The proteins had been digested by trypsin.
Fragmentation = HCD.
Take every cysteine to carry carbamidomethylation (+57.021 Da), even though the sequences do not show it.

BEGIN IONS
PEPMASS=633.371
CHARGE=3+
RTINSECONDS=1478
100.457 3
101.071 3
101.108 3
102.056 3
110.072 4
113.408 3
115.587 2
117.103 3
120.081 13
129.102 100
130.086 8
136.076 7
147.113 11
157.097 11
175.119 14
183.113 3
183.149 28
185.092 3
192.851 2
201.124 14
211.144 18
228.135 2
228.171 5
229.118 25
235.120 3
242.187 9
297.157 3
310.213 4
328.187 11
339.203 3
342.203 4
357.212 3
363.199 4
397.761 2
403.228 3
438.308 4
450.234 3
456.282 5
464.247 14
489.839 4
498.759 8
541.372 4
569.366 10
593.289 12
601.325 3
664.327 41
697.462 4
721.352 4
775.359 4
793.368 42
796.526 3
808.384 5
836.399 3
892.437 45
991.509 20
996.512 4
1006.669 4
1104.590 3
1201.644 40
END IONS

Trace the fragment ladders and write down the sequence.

The precursor at m/z 633.371, charge 3+, has a neutral mass of 1897.091 Da.

y series, reading in from the C-terminus, initial value water plus a proton (19.018):
y1 175.119: +156.101 = R
y3 363.199: +188.080 = a gap, perhaps G + M, or S + T
y4 464.247: +101.048 = T
y5 593.289: +129.042 = E
y6 664.327: +71.038 = A
y7 793.368: +129.041 = E
y8 892.437: +99.069 = V
y9 991.509: +99.072 = V
y10 1104.590: +113.081 = L/I
y11 1201.644: +97.054 = P
Step from the final y ion to the whole peptide (MH+): 696.45 = a gap of unknown composition

Here is the b series, read from the N-terminus and starting from a proton (1.007):
b2 228.171: +227.164 = a gap, perhaps K + V
b3 357.212: +129.041 = E
b4 456.282: +99.070 = V
b5 569.366: +113.084 = L/I
b6 697.462: +128.096 = K
b? 1006.669: +309.207 = a gap of unknown composition

Partial sequence: [227.164 Da]EVLKPLVVEAET[188.080 Da]R. L is written for L/I.

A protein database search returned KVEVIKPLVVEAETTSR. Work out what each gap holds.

KV accounts for the 227.164 gap (calc. 227.163).
TS accounts for the 188.080 gap (calc. 188.080).
The whole peptide comes to 1897.088 Da, against 1897.091 measured.

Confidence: near certain
Fragment annotation:
- y1, 175.119
- y3, 363.199
- y4, 464.247
- y5, 593.289
- y6, 664.327
- y7, 793.368
- y8, 892.437
- y9, 991.509
- y10, 1104.590
- y11, 1201.644
- y11^2, 601.325
- b2, 228.171
- b3, 357.212
- b4, 456.282
- b5, 569.366
- b6, 697.462
- b7^2, 397.761
- b9, 1006.669
- y7-H2O, 775.359
- b2-NH3, 211.144
- b3-H2O, 339.203
- a1, 101.108
- a5, 541.372
- internal-VE-CO, 201.124
- internal-VE, 229.118
- internal-IK, 242.187
- internal-PLV, 310.213
- internal-VEV, 328.187
- internal-EVI, 342.203
- internal-VIKP, 438.308
- immonium E, 102.056